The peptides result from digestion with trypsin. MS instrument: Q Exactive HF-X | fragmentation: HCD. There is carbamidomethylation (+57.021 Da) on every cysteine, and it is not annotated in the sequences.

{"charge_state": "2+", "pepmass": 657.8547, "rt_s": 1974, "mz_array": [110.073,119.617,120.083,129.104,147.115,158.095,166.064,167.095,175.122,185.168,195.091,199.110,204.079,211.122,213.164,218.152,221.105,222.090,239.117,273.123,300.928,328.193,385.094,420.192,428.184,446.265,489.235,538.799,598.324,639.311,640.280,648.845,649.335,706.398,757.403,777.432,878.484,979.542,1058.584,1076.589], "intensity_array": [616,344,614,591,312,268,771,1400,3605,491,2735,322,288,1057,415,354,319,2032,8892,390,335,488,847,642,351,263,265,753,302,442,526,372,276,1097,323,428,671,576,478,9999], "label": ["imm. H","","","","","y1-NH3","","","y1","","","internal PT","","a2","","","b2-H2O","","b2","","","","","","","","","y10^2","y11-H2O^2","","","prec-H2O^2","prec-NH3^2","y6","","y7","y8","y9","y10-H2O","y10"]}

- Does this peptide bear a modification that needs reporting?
  No, nothing to report.

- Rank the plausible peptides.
  THPTTAPYLSAR (prob. 99%)

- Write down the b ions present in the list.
  b2.